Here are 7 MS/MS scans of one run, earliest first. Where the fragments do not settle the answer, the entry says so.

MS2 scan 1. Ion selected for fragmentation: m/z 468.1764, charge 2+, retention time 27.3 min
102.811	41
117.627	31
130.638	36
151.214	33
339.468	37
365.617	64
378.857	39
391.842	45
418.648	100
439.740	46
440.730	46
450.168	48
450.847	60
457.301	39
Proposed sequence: HC[+57.0215]STC[+57.0215]DR (0.60)
Ion assignments:
- y3, 450.168

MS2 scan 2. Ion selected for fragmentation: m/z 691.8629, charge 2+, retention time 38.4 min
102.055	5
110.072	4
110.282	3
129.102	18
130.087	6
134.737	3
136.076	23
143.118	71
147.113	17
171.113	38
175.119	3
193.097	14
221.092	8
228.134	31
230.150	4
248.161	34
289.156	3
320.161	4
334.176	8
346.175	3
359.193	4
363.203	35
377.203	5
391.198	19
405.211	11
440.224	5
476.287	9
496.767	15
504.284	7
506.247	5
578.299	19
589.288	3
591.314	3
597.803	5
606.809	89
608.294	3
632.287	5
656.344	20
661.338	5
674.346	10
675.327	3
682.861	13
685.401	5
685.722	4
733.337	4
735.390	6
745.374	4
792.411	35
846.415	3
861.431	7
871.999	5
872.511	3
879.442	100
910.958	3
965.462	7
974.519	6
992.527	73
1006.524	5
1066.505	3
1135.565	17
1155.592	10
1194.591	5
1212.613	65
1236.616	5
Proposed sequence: AVGYLSGKTEETK (0.99)
Ion assignments:
- imm(E), 102.055
- y1-H2O, 129.102
- y1-NH3, 130.087
- imm(Y), 136.076
- a2, 143.118
- y1, 147.113
- b2, 171.113
- GY-CO internal, 193.097
- GY internal, 221.092
- b3, 228.134
- y2-H2O, 230.150
- y2, 248.161
- VGY internal, 320.161
- GYL internal, 334.176
- y3-H2O, 359.193
- a4, 363.203
- y3, 377.203
- b4, 391.198
- y8^2, 440.224
- a5, 476.287
- y9^2, 496.767
- b5, 504.284
- y4, 506.247
- y10^2, 578.299
- y5-H2O, 589.288
- b6, 591.314
- y11-H2O^2, 597.803
- y11^2, 606.809
- y12^2, 656.344
- precursor-H2O^2, 682.861
- y6, 735.390
- y7, 792.411
- y8-H2O, 861.431
- y8, 879.442
- y9-H2O, 974.519
- y9, 992.527
- b10, 1006.524
- b11, 1135.565
- y10, 1155.592
- y11-H2O, 1194.591
- y11, 1212.613
- b12, 1236.616

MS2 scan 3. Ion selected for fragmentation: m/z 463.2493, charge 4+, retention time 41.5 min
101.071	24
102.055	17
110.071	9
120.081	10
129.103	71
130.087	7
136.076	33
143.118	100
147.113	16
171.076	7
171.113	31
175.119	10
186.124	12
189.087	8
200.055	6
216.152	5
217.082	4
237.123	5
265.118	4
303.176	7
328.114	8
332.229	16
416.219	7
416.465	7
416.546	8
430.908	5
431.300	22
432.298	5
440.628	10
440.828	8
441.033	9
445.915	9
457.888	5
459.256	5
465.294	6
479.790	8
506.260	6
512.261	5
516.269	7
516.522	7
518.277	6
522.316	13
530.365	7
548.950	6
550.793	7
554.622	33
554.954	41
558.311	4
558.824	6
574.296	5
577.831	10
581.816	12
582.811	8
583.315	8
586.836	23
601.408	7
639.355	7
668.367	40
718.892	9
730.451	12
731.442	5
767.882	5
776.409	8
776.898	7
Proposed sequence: AVQDTYENAKEAVVGKK (0.99)
Ion assignments:
- imm(Q), 101.071
- imm(E), 102.055
- y1-H2O, 129.103
- y1-NH3, 130.087
- imm(Y), 136.076
- a2, 143.118
- y1, 147.113
- b2, 171.113
- GK internal, 186.124
- DT-CO internal, 189.087
- y4^2, 216.152
- DT internal, 217.082
- TY-CO internal, 237.123
- TY internal, 265.118
- y3, 332.229
- y4, 431.300
- y12^3, 445.915
- y9^2, 465.294
- y10^2, 522.316
- y5, 530.365
- y11-H2O^2, 577.831
- y11^2, 586.836
- y6, 601.408
- y12^2, 668.367
- y13^2, 718.892
- y7, 730.451
- y14-NH3^2, 767.882
- y14^2, 776.409

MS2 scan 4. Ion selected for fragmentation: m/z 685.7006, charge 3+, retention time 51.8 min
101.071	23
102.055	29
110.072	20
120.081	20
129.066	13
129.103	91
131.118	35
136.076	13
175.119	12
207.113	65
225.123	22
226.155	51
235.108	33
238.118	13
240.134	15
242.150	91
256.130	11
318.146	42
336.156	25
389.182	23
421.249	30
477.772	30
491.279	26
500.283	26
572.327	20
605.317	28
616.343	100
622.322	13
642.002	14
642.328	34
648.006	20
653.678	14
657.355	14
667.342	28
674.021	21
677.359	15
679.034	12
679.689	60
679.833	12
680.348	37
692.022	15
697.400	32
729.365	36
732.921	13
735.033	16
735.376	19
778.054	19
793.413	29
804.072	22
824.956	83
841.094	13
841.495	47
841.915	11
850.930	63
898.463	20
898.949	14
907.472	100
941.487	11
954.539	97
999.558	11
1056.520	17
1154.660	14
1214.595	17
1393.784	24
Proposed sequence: SFTAPSAPAATVPQSAQAPKK (0.90)
Ion assignments:
- imm(Q), 101.071
- imm(F), 120.081
- y1-H2O, 129.103
- a2, 207.113
- b2, 235.108
- APS-H2O internal, 238.118
- APA internal, 240.134
- APS internal, 256.130
- b3-H2O, 318.146
- b3, 336.156
- b4-H2O, 389.182
- y9^2, 477.772
- y14^2, 697.400
- y17^2, 824.956
- y9, 954.539
- y11, 1154.660
- y14, 1393.784

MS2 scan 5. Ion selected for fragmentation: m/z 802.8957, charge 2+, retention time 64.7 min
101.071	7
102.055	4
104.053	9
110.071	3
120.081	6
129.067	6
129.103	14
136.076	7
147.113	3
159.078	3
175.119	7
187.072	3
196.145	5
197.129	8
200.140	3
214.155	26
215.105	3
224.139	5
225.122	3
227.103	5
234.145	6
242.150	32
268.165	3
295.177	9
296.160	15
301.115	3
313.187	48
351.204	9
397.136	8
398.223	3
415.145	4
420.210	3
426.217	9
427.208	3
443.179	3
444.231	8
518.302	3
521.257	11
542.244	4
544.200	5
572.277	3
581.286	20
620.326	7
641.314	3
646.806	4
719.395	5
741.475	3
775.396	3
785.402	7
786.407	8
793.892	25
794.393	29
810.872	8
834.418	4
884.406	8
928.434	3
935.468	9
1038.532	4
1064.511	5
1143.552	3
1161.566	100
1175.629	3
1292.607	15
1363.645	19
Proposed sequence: QLAMPETDVVTGESK (0.99)
Ion assignments:
- a1, 101.071
- imm(E), 102.055
- imm(M), 104.053
- y1-H2O, 129.103
- y1, 147.113
- TG internal, 159.078
- GE internal, 187.072
- a2, 214.155
- DV internal, 215.105
- b2-H2O, 224.139
- b2-NH3, 225.122
- PE internal, 227.103
- y2, 234.145
- b2, 242.150
- b3-H2O, 295.177
- b3-NH3, 296.160
- b3, 313.187
- y4, 420.210
- b4-H2O, 426.217
- PETD internal, 443.179
- b4, 444.231
- y5, 521.257
- PETDV internal, 542.244
- y11-H2O^2, 572.277
- y11^2, 581.286
- y6, 620.326
- PETDVV internal, 641.314
- y12^2, 646.806
- y7, 719.395
- precursor-H2O^2, 793.892
- precursor-H2O^2 M+1, 794.393
- y8, 834.418
- y9, 935.468
- y10, 1064.511
- y11-H2O, 1143.552
- y11, 1161.566
- y12, 1292.607
- y13, 1363.645

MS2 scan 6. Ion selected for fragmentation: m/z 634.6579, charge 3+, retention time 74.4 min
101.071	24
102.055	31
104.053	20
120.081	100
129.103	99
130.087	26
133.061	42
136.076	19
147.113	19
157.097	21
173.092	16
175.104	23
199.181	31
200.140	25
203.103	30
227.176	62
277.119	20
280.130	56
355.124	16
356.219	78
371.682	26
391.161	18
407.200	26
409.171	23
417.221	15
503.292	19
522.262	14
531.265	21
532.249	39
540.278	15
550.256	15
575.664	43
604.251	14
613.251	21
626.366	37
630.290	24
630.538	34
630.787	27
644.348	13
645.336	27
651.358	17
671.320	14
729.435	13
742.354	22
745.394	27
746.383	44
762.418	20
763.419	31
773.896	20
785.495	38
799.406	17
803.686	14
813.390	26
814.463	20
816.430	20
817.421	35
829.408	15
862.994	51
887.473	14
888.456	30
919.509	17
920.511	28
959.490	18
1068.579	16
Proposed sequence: TTPGGVAASMAAAATLNQNR (0.90)
Ion assignments:
- imm(Q), 101.071
- imm(M), 104.053
- b2, 203.103
- y3, 417.221
- y4, 531.265
- y5, 644.348
- y6, 745.394
- y7-NH3, 799.406
- y7, 816.430
- y8, 887.473

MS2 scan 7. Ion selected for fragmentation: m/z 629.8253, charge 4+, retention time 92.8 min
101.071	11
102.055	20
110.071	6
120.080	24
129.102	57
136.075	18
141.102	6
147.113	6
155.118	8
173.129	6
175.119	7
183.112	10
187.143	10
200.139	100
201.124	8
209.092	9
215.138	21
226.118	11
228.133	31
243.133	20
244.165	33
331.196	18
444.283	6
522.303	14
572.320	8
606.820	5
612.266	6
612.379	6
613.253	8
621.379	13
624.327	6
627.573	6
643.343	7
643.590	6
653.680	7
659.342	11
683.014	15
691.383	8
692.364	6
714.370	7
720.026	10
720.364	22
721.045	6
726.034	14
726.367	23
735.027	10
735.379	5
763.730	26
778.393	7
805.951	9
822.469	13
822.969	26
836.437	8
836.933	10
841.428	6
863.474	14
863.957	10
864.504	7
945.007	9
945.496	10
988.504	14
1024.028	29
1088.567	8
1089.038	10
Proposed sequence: NILEASYDTKFEEINKVLFSR (0.90)
Ion assignments:
- imm(E), 102.055
- imm(F), 120.080
- imm(Y), 136.075
- y1, 175.119
- a2, 200.139
- LE-CO internal, 215.138
- b2, 228.133
- LE internal, 243.133
- y4, 522.303
- y5, 621.379
- y16^3, 659.342
- y17^3, 683.014
- y11^2, 691.383
- y18^3, 726.034
- y18^3 M+1, 726.367
- y19^3, 763.730
- y13^2, 805.951
- y14^2, 863.474
- y15^2, 945.007
- y16^2, 988.504
- y17^2, 1024.028
- y18^2, 1088.567

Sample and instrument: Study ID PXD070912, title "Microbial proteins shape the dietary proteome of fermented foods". The proteins were cleaved with trypsin. Instrument and fragmentation method: Orbitrap Exploris 480, HCD.